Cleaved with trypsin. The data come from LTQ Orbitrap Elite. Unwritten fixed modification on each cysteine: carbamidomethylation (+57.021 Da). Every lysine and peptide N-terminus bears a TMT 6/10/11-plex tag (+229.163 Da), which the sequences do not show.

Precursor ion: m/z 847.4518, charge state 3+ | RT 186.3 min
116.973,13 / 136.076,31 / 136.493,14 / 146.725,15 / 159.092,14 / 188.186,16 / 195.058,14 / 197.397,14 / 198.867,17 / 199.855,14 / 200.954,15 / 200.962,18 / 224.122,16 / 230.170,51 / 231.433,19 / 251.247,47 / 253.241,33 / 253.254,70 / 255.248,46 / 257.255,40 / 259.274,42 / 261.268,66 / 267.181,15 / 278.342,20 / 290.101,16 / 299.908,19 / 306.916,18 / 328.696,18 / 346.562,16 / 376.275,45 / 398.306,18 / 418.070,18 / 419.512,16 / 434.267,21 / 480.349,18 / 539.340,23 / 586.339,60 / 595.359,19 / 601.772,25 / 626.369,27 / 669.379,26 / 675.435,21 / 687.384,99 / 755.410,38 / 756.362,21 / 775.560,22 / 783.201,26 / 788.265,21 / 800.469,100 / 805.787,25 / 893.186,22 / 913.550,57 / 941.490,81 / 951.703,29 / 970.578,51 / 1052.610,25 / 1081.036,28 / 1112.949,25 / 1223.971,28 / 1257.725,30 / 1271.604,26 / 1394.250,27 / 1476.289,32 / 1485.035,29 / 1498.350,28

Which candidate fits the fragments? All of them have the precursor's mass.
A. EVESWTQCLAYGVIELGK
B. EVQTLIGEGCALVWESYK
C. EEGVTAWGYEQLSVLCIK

Candidate B. For the b and y ions, the match counts are 2 for A, 10 for B and 2 for C.

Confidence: 99%
Peak labels:
m/z 136.076: imm Y
m/z 159.092: imm W
m/z 230.170: tag ion
m/z 376.275: y1
m/z 539.340: y2
m/z 586.339: b3
m/z 626.369: y3
m/z 669.379: b4-H2O
m/z 687.384: b4
m/z 755.410: y4
m/z 800.469: b5
m/z 913.550: b6
m/z 941.490: y5
m/z 970.578: b7